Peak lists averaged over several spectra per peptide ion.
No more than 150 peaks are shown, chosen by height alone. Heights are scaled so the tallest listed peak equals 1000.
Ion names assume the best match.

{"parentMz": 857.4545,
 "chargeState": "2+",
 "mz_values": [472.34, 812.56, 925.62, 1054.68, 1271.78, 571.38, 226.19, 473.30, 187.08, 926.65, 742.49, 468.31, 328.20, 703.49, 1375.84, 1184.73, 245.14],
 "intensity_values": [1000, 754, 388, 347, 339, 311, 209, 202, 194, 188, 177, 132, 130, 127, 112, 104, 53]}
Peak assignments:
472.34 → y_4
571.38 → y_5
812.56 → y_8
925.62 → y_9
1054.68 → y_10
187.08 → b_2
226.19 → b_3-H2O
473.30 → y_4 M+1
926.65 → y_9 M+1
What it could be:
- VSGSISEEIAVAVPAER (0.90)
Modified residues: none
Chemical formula: C73H124N20O27
Calculated mass: 1712.8945 Da
Matched intensity: 75%
Cleavages seen: 6 of 16
Residues the ladder does not order: V1-S2, G3-E7, A10-A12, P14-R17

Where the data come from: The sample originates from Zea mays. The fragments were produced by HCD. Fragments were measured at unit resolution, so match them within 0.5 m/z.